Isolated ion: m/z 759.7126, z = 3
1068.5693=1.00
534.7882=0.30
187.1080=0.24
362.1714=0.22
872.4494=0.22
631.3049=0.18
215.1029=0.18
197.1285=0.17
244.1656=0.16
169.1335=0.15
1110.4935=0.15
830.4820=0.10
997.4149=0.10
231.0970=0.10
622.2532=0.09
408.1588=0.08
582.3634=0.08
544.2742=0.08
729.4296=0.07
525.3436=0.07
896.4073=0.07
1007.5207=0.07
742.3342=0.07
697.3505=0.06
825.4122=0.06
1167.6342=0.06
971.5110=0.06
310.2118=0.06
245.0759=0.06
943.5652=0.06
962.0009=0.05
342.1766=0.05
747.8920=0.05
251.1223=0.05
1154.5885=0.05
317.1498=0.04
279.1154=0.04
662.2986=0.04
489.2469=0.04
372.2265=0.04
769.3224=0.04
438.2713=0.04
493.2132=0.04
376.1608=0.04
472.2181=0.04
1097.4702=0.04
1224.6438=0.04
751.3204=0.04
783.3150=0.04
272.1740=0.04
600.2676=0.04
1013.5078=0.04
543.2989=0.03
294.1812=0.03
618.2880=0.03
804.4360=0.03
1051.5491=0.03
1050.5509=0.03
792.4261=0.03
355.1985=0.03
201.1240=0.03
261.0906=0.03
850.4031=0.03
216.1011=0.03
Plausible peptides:
  DVFMEFGGNIVPVLQSGDQPK, probability 0.99
Elemental formula: C102H157N25O32S
Precursor mass error: +0.5 ppm
Matched intensity: 71%
Observed mass: 2276.116 Da
Identified fragments:
y10: 1068.5693
y10^2+: 534.7882
a2: 187.1080
b3: 362.1714
y8: 872.4494
y6: 631.3049
b2: 215.1029
int. VP: 197.1285
y2: 244.1656
int. VP-CO: 169.1335
b10: 1110.4935
b9: 997.4149
b5: 622.2532
int. FME: 408.1588
y5: 544.2742
y7-NH3: 742.3342
y11: 1167.6342
y9: 971.5110
int. IVP: 310.2118
int. GGNI: 342.1766
int. FM-CO: 251.1223
int. FM: 279.1154
y3: 372.2265
b6: 769.3224
int. PVLQ: 438.2713
b4: 493.2132
int. FGGN: 376.1608
y10-NH3: 1051.5491
y10-H2O: 1050.5509
y3-NH3: 355.1985
int. ME: 261.0906

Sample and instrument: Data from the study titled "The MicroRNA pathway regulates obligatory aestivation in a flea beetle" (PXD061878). The sample was taken from Psylliodes chrysocephalus. The digestion used trypsin. The spectra come from Q Exactive, and fragmentation was by HCD.